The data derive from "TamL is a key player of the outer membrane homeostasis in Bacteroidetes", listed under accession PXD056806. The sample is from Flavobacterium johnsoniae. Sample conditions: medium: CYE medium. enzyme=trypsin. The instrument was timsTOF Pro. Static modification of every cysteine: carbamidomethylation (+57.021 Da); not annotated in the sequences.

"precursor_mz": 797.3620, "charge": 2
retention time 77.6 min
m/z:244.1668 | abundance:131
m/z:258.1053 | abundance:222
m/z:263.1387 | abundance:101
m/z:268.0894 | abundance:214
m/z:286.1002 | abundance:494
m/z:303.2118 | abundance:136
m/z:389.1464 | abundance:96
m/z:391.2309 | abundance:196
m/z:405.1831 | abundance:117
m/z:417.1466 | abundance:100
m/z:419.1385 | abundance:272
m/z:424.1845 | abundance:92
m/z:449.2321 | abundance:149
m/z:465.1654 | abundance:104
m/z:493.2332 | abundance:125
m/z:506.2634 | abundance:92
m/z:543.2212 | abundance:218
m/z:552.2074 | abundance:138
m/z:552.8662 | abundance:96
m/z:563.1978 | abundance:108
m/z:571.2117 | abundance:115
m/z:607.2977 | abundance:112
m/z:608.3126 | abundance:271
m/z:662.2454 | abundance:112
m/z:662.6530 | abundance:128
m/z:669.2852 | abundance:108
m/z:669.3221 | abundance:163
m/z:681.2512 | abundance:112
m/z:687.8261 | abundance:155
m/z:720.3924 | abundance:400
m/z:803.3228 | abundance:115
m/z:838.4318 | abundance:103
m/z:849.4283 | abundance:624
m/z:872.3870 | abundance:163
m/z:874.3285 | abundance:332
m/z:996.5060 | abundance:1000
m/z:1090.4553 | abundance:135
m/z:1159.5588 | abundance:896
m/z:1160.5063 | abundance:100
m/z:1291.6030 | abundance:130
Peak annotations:
y(2) +PK	244.1668
y(3) +F	391.2309
y(4) +D	506.2634
y(5) +T	607.2977
y(6) +I	720.3924
y(7) +E	849.4283
y(8) +F	996.5060
y(9) +Y	1159.5588
b(7)	874.3285
y(11)-NH3 2+	687.8261
b(3)-H2O	286.1002
b(4)-H2O	417.1466
Call: N(deam)STMYFEITDFPK, probability 98%
Chemical formula: C73H104N14O24S | Monoisotopic mass: 1592.7069 Da | Explained intensity: 53% | Bonds covered: 8 of 12 | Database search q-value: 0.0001 | Organism: Flavobacterium johnsoniae | Observed mass: 1592.709 Da